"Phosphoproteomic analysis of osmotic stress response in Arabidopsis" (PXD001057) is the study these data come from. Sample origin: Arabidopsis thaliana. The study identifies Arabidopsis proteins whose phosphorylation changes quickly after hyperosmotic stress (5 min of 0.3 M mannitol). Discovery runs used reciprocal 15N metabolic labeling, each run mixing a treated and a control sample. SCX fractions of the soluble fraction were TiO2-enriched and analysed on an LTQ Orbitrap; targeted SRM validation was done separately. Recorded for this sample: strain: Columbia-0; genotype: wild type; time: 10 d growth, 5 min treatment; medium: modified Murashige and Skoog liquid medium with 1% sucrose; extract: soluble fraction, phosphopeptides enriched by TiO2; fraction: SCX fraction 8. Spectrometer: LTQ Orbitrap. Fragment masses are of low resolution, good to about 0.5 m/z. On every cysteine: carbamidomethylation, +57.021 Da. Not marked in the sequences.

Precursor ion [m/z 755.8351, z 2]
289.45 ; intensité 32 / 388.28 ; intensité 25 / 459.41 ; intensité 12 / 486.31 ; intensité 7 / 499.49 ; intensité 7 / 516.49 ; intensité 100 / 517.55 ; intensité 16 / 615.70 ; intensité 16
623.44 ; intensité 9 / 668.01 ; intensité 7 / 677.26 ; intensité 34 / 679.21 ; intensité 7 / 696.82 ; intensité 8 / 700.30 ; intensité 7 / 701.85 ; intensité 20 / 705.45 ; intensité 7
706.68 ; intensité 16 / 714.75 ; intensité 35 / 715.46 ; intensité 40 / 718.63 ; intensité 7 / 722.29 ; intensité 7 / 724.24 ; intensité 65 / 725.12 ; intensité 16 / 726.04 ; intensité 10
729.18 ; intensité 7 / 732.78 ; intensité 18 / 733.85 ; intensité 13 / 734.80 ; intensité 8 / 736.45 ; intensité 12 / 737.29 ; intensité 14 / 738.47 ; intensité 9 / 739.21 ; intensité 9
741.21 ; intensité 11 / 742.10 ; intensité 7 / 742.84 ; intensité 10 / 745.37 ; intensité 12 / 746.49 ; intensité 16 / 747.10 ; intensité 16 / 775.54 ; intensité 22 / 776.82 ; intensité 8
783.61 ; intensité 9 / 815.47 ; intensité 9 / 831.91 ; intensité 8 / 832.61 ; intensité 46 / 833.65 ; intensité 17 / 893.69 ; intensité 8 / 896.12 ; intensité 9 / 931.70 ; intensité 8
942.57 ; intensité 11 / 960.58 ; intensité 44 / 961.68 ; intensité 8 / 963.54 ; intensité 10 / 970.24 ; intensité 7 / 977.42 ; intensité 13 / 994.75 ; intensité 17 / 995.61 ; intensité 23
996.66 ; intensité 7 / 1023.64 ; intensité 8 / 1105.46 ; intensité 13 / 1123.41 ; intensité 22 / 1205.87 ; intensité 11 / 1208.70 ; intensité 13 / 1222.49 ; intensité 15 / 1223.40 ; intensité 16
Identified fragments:
289.45 y2 +NR
388.28 y3 +V
459.41 y4 +A
516.49 y5 +G
615.70 y6 +V
775.54 y7 +C
832.61 y8 +G
960.58 y9 +Q
706.68 y13++
679.21 b6
736.45 b7 +G
995.61 b9 +CV
1123.41 b11 +GA
1222.49 b12 +V
499.49 y5-NH3
815.47 y8-NH3
977.42 b9-H2O
1105.46 b11-H2O
747.10 precursor-H2O++
517.55 y5 isotope
833.65 y8 isotope
961.68 y9 isotope
996.66 b9 isotope
Match: VGM[+15.9949]SCQGCVGAVNR
How sure: near certain, 99%
Mods: oxidation on M3; Formula: C57H99N21O21S3; Precursor mass error: +4.6 ppm; Source protein: Copper transport protein CCH (CCH, O82089); Precursor neutral mass: 1509.656 Da